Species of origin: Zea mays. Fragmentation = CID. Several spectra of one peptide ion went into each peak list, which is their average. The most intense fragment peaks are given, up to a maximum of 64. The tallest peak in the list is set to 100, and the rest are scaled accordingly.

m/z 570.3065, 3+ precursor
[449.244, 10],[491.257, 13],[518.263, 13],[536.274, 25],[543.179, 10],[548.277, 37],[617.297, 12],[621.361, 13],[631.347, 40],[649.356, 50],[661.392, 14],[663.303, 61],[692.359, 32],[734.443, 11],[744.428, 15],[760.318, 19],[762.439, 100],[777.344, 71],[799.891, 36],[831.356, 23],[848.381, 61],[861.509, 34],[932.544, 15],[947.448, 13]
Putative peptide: TPIHSILVANN(+0.98)GMAAAK
ID confidence: 0.99
PTMs: deamidation on N11; Molecular formula: C74H125N21O23S; Theoretical neutral mass: 1707.8978 Da; Cleavages seen: 9 of 16; Order not shown by the fragments: T1-H4, M13-K17
Peak labels: b7 at 762.44; y8 at 777.34; y9 at 848.38; y7 at 663.30; b6 at 649.36; b6-H2O at 631.35; y6 at 548.28; b8 at 861.51; b5 at 536.27; y9-NH3 at 831.36; y8-NH3 at 760.32; b7-H2O at 744.43; b9 at 932.54; int. PIHSIL at 661.39; y5 at 491.26; b5-H2O at 518.26; y10 at 947.45; a6 at 621.36; a7 at 734.44; b4 at 449.24